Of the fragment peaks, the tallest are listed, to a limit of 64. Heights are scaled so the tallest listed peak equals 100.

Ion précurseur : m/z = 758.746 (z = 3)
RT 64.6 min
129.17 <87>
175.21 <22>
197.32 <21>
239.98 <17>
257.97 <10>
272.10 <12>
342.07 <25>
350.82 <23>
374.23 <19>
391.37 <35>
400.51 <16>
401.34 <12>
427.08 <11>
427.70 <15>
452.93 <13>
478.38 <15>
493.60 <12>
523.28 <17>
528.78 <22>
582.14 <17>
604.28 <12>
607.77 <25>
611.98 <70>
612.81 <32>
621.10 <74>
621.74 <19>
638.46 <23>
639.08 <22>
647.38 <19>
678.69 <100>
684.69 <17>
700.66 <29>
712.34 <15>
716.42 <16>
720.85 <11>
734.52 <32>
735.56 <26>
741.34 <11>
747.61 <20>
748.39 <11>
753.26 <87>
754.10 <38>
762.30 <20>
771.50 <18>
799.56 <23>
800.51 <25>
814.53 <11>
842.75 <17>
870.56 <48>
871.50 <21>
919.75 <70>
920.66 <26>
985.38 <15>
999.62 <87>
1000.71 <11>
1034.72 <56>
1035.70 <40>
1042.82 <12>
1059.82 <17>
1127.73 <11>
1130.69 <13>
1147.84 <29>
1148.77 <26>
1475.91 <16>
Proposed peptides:
- RNEAQTVAEKLDGQSFVLIR (99%)
Molecular formula: C98H164N30O32
Calculated monoisotopic mass: 2273.2128 Da
Bond coverage: 11 of 19
Taxon: Methylorubrum extorquens
Observed mass: 2273.216 Da
Order not fixed by the main ion series: N2-T6, G13-Q14, F16-I19
Explained peaks: 175.21 [y1] | 734.52 [y6] | 919.75 [y8] | 1034.72 [y9] | 1147.84 [y10] | 638.46 [y11++] | 1475.91 [y13] | 1059.82 [y19++] | 350.82 [b6++] | 799.56 [b7] | 400.51 [b7++] | 870.56 [b8] | 999.62 [b9] | 1127.73 [b10] | 621.10 [b11++] | 678.69 [b12++] | 452.93 [b12+++] | 814.53 [b15++] | 611.98 [b11-H2O++] | 985.38 [b18-H2O++] | 129.17 [a1] | 871.50 [b8 isotope] | 920.66 [y8 isotope] | 1000.71 [b9 isotope] | 1035.70 [y9 isotope] | 1148.77 [y10 isotope]

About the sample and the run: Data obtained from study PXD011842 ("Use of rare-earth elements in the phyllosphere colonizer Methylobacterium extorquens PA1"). The biological source of the sample is Methylorubrum extorquens PA1. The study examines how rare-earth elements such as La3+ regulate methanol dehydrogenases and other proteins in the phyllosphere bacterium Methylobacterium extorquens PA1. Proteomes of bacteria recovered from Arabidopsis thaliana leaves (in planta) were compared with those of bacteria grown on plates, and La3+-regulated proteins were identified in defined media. Experimental condition: strain: PA1; material: bacterial cells. Protease for the digest: trypsin. The fragmentation method was HCD, and the measurements were made on Orbitrap Fusion. MS2 resolution: low (0.5 m/z tolerance).